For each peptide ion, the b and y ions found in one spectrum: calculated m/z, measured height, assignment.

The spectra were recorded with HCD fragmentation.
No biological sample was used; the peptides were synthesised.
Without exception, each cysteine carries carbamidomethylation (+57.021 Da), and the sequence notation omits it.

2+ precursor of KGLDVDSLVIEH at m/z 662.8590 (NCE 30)
-----
156.077	999 (y1)
186.124	30 (b2)
285.119	350 (y2)
299.208	60 (b3)
398.203	220 (y3)
414.235	120 (b4)
464.261	30 (b9++)
497.272	80 (y4)
513.303	80 (b5)
520.803	10 (b10++)
585.324	20 (b11++)
610.356	20 (y5)
628.330	90 (b6)
697.388	90 (y6)
715.362	50 (b7)
812.415	80 (y7)
828.446	200 (b8)
911.483	80 (y8)
927.515	350 (b9)
1026.510	70 (y9)
1040.599	250 (b10)
1139.594	50 (y10)
1169.641	280 (b11)
1196.616	120 (y11)
-----

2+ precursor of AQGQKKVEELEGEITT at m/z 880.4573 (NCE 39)
-----
120.066	220 (y1)
200.103	999 (b2)
221.113	529 (y2)
257.124	270 (b3)
385.183	210 (b4)
435.246	30 (b8++)
499.767	70 (b9++)
513.278	100 (b5)
556.309	80 (b10++)
620.830	40 (b11++)
641.373	160 (b6)
649.341	90 (b12++)
713.862	40 (b13++)
740.441	160 (b7)
752.399	50 (y13++)
869.484	160 (b8)
998.527	110 (b9)
1111.611	70 (b10)
1297.675	30 (b12)
1426.717	70 (b13)
-----

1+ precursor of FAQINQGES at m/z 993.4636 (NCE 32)
-----
219.113	160 (b2)
347.171	999 (b3)
420.173	90 (y4)
460.255	120 (b4)
534.215	110 (y5)
574.298	170 (b5)
702.357	80 (b6)
-----

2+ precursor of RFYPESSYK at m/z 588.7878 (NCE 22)
-----
147.113	659 (y1)
310.176	350 (y2)
347.171	100 (b5++)
397.208	80 (y3)
467.240	200 (b3)
484.240	609 (y4)
693.336	699 (b5)
710.336	250 (y6)
780.367	130 (b6)
867.400	769 (b7)
1020.467	220 (y8)
1030.463	999 (b8)
-----

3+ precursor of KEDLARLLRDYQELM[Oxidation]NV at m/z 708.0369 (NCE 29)
-----
118.086	150 (y1)
232.129	450 (y2)
258.145	20 (b2)
373.172	60 (b3)
379.165	130 (y3)
492.249	30 (y4)
548.335	20 (b9++)
605.849	330 (b10++)
687.380	290 (b11++)
751.410	150 (b12++)
815.931	709 (b13++)
818.927	20 (y13++)
872.473	789 (b14++)
875.469	90 (y14++)
932.983	80 (y15++)
945.991	999 (b15++)
997.504	160 (y16++)
1003.012	360 (b16++)
-----

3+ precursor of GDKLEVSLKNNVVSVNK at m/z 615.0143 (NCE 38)
-----
131.081	30 (y2++)
147.113	410 (y1)
173.056	70 (b2)
261.156	999 (y2)
301.151	240 (b3)
360.224	220 (y3)
414.235	519 (b4)
447.256	649 (y4)
485.782	10 (b9++)
501.291	120 (y9++)
542.803	30 (b10++)
543.277	260 (b5)
546.325	519 (y5)
557.833	30 (y10++)
599.825	100 (b11++)
601.349	80 (y11++)
642.346	190 (b6)
645.393	130 (y6)
649.359	30 (b12++)
650.883	60 (y12++)
715.404	40 (y13++)
729.378	80 (b7)
742.409	30 (b14++)
759.436	130 (y7)
771.946	20 (y14++)
842.462	90 (b8)
873.479	220 (y8)
970.557	20 (b9)
1001.574	90 (y9)
1084.600	20 (b10)
1114.658	20 (y10)
1198.643	10 (b11)
1201.690	40 (y11)
1300.758	20 (y12)
-----

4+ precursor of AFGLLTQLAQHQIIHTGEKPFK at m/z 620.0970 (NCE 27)
-----
147.113	63 (y1)
219.113	174 (b2)
276.134	111 (b3)
389.218	32 (b4)
472.253	32 (y8++)
502.302	32 (b5)
528.795	32 (y9++)
625.679	32 (y16+++)
653.686	32 (b18+++)
659.362	333 (y17+++)
697.057	412 (y18+++)
711.399	48 (b13++)
717.896	32 (y12++)
734.751	79 (y19+++)
753.758	999 (y20+++)
802.781	48 (y21+++)
806.441	48 (y7)
817.444	111 (y14++)
836.470	48 (b15++)
873.986	95 (y15++)
938.015	32 (y16++)
943.500	32 (y8)
988.539	95 (y17++)
1045.081	32 (y18++)
-----